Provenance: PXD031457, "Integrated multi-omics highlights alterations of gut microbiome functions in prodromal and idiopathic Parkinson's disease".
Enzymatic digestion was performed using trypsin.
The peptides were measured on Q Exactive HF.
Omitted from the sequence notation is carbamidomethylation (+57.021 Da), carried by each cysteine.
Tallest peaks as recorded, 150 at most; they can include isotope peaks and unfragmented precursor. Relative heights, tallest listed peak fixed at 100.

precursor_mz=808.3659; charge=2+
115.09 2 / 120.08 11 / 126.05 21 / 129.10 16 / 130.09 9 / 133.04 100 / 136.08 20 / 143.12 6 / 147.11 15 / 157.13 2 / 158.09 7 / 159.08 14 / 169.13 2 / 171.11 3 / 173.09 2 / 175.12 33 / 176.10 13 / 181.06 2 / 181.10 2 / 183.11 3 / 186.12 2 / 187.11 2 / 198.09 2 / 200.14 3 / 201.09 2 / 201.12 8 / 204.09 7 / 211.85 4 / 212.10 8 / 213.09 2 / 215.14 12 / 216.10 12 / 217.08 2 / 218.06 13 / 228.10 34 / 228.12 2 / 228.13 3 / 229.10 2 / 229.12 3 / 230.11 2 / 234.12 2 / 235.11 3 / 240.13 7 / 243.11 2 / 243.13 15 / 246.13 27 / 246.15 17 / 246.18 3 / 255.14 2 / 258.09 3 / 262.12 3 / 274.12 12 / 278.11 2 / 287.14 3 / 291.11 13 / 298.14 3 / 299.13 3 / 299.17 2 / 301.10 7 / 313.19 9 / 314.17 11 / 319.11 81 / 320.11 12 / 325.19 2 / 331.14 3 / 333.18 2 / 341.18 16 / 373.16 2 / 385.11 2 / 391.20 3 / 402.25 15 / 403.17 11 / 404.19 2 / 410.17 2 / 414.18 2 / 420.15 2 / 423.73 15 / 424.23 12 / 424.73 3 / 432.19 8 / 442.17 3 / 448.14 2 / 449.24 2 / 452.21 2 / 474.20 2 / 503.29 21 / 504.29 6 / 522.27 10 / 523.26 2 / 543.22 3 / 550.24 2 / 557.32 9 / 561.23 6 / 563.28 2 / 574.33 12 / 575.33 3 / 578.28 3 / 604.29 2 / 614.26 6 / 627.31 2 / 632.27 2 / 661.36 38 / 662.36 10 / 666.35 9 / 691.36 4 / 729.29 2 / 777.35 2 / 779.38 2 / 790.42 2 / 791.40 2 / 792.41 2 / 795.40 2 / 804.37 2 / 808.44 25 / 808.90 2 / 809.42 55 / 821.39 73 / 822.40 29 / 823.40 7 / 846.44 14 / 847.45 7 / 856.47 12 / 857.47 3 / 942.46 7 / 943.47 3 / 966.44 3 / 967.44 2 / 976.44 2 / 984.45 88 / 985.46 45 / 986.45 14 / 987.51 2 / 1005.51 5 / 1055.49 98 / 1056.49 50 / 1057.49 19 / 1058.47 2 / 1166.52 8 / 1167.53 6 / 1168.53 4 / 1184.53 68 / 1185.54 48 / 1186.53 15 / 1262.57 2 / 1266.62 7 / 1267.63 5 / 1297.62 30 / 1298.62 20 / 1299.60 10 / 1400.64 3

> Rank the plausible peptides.
TGCLEAYCSATGVAR (very high)

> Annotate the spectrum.
133.04 [imm C(cam)], 136.08 [imm Y], 143.12 [int. VA-CO], 158.09 [y1-NH3], 159.08 [b2], 171.11 [int. VA], 173.09 [int. AT], 175.12 [y1], 201.09 [int. EA], 212.10 [int. ATG-H2O], 215.14 [int. LE-CO], 218.06 [int. GC], 228.13 [int. GVA], 230.11 [int. ATG], 235.11 [int. AY], 243.13 [int. LE], 246.15 [y2], 291.11 [a3], 301.10 [b3-H2O], 314.17 [int. LEA], 319.11 [b3], 320.11 [b3 isotope], 331.14 [int. GCL], 402.25 [y4], 404.19 [a4], 414.18 [b4-H2O], 432.19 [b4], 474.20 [int. CLEA], 503.29 [y5], 504.29 [y5 isotope], 543.22 [b5-H2O], 561.23 [b5], 574.33 [y6], 575.33 [y6 isotope], 614.26 [b6-H2O], 632.27 [b6], 661.36 [y7], 662.36 [y7 isotope], 804.37 [y8-NH3], 821.39 [y8], 822.40 [y8 isotope], 823.40 [y8 2nd isotope], 966.44 [y9-H2O], 967.44 [y9-H2O isotope], 984.45 [y9], 985.46 [y9 isotope], 986.45 [y9 2nd isotope], 1055.49 [y10], 1056.49 [y10 isotope], 1057.49 [y10 2nd isotope], 1166.52 [y11-H2O], 1184.53 [y11], 1185.54 [y11 isotope], 1186.53 [y11 2nd isotope], 1297.62 [y12], 1298.62 [y12 isotope]

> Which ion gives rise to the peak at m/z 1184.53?
The peak at m/z 1184.53 belongs to y11, i.e. the last 11 residues (EAYCSATGVAR), charge 1+.

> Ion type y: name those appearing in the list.
y1, y2, y4, y5, y6, y7, y8, y9, y10, y11 and y12.